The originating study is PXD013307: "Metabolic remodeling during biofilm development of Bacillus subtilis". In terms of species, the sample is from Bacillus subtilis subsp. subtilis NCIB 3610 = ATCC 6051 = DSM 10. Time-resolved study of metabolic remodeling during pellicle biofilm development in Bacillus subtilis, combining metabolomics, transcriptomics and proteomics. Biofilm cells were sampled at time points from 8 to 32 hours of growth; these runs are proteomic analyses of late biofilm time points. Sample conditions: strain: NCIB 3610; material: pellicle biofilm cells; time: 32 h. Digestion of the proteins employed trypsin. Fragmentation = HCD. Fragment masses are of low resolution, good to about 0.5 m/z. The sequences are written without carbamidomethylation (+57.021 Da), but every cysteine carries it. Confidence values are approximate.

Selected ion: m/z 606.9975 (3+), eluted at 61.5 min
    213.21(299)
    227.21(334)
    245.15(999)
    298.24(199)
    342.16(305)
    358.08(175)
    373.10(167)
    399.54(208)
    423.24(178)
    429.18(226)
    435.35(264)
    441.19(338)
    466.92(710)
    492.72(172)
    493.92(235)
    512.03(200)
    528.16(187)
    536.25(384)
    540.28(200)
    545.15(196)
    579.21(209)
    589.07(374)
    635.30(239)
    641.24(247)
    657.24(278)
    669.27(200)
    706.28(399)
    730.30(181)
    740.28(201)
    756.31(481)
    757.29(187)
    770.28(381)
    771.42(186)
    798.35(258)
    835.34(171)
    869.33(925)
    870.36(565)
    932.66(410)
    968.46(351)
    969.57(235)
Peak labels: y3 +TFR 423.24, y4 +L 536.25, y5 +V 635.30, y6 +A 706.28, y7 +E 835.34, y8 +P 932.66, y8 2+ 466.92, b9 2+ 492.72, b6-H2O 669.27, b7-H2O 756.31, b8-H2O 2+ 435.35
Call: NPFQTVSLPEAVLTFR
Confidence: fairly high
Alternatives: none
Elemental formula: C84H131N21O24 | Theoretical neutral mass: 1817.9676 Da | Mass error: +1.7 ppm | Share of listed intensity explained: 29% | Bond coverage: 6 of 15 | From protein: 3'-5' exonuclease DinG (dinG, P54394) | Species: Bacillus subtilis | Observed mass: 1817.971 Da